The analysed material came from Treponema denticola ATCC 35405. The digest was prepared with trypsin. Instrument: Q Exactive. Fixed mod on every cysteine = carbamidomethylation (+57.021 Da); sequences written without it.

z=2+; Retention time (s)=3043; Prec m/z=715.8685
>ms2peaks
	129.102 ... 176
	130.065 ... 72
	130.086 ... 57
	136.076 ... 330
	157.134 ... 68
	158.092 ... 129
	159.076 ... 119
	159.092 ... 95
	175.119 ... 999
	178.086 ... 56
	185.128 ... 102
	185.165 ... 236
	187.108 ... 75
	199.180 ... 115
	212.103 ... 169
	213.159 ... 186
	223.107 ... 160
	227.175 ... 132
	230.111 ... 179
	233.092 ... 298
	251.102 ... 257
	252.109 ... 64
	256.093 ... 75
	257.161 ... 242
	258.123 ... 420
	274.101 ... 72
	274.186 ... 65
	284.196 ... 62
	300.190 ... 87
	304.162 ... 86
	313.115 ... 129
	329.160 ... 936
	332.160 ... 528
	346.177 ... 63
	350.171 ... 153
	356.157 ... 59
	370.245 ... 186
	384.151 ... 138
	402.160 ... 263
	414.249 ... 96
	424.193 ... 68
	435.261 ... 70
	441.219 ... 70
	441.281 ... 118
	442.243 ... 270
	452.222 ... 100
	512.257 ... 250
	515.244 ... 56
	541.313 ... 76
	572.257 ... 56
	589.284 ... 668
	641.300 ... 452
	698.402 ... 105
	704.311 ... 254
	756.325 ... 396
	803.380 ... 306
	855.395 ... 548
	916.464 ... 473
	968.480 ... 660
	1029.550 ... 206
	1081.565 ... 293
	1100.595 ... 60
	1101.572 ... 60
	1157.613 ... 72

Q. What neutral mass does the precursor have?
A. Neutral mass: 1429.722 Da; formula: (m/z − 1.00728) × 2.

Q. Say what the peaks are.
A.
- y1 +R, 175.119
- y2 +E, 304.162
- y3 +H, 441.219
- y4 +A, 512.257
- y5 +E, 641.300
- y6 +D, 756.325
- y7 +V, 855.395
- y8 +L, 968.480
- y9 +I, 1081.565
- b2 +YS, 251.102
- b3 +V, 350.171
- y1-NH3, 158.092
- y3-NH3, 424.193
- b2-H2O, 233.092
- b3-H2O, 332.160
- a2, 223.107
- internal VI-CO, 185.165
- internal SV, 187.108
- internal IL-CO, 199.180
- internal VI, 213.159
- internal IL, 227.175
- internal SVI, 300.190
- imm Y, 136.076

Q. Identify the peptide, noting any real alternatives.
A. {"YSVILVDEAHER": "confident"}

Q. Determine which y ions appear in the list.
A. y1, y2, y3, y4, y5, y6, y7, y8 and y9.

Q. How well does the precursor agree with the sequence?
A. The error is +1.6 ppm, given a calculated m/z of 715.8673.

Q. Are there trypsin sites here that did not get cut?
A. No missed cleavages.